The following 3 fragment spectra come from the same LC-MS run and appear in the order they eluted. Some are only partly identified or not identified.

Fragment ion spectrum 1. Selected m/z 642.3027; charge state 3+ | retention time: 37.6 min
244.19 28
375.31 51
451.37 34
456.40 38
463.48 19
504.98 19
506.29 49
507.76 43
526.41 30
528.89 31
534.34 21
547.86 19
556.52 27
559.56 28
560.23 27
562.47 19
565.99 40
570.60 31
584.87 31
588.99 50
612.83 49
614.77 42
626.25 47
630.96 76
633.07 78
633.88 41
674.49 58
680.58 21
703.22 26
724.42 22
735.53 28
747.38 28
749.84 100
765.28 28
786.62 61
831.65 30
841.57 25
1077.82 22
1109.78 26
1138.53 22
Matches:
1. VTDTQEAEC[+71.0371]AGPPVPDPK	90%
Source protein: Tetratricopeptide repeat protein 1 (TTC1, Q99614) | Organism: Homo sapiens
Labelled peaks:
244.19 28 y2
375.31 51 y7^2
451.37 34 ?
456.40 38 y4
463.48 19 ?
504.98 19 ?
506.29 49 ?
507.76 43 ?
526.41 30 y10^2
528.89 31 ?
534.34 21 ?
547.86 19 ?
556.52 27 ?
559.56 28 ?
560.23 27 b10^2
562.47 19 ?
565.99 40 ?
570.60 31 ?
584.87 31 ?
588.99 50 b11^2
612.83 49 ?
614.77 42 ?
626.25 47 y12^2
630.96 76 ?
633.07 78 ?
633.88 41 ?
674.49 58 b6
680.58 21 ?
703.22 26 ?
724.42 22 ?
735.53 28 b14^2
747.38 28 ?
749.84 100 y7
765.28 28 ?
786.62 61 ?
831.65 30 ?
841.57 25 b16^2
1077.82 22 ?
1109.78 26 ?
1138.53 22 ?

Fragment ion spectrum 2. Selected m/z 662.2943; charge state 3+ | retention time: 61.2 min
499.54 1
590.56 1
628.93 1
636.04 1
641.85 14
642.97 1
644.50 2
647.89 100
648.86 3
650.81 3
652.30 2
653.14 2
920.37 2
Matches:
1. LGGGMGSMNSVTGGMGMGLDR	60%
2. other	40%
Labelled peaks:
499.54 1 ?
590.56 1 ?
628.93 1 ?
636.04 1 ?
641.85 14 ?
642.97 1 ?
644.50 2 ?
647.89 100 y13^2
648.86 3 ?
650.81 3 ?
652.30 2 ?
653.14 2 ?
920.37 2 ?

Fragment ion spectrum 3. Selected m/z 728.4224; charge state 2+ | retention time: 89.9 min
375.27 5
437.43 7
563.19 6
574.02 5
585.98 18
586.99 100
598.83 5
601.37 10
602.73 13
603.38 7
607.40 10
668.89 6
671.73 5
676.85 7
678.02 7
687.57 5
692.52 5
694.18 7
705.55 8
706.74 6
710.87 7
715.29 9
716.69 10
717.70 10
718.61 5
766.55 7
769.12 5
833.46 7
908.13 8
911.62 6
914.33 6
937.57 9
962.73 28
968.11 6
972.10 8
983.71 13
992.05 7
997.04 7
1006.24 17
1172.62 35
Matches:
1. IGLPILC[+71.0371]VGSVWK	90%
Source protein: N-acetyl-D-glucosamine kinase (NAGK, Q9UJ70) | Organism: Homo sapiens
Labelled peaks:
375.27 5 ?
437.43 7 ?
563.19 6 ?
574.02 5 ?
585.98 18 ?
586.99 100 y10^2
598.83 5 ?
601.37 10 ?
602.73 13 ?
603.38 7 ?
607.40 10 b6
668.89 6 ?
671.73 5 ?
676.85 7 ?
678.02 7 ?
687.57 5 ?
692.52 5 ?
694.18 7 ?
705.55 8 ?
706.74 6 ?
710.87 7 ?
715.29 9 ?
716.69 10 ?
717.70 10 ?
718.61 5 ?
766.55 7 ?
769.12 5 ?
833.46 7 ?
908.13 8 ?
911.62 6 ?
914.33 6 ?
937.57 9 b9
962.73 28 y8
968.11 6 ?
972.10 8 ?
983.71 13 ?
992.05 7 ?
997.04 7 ?
1006.24 17 ?
1172.62 35 y10

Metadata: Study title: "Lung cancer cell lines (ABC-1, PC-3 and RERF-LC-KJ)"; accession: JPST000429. Sampled organism(s): Homo sapiens. Recorded for this sample: strain: PC-3; material: cells; health: lung adenocarcinoma. Proteolysis: trypsin. These are CID spectra acquired on LTQ Orbitrap. Fragment m/z values are accurate only to about 0.5.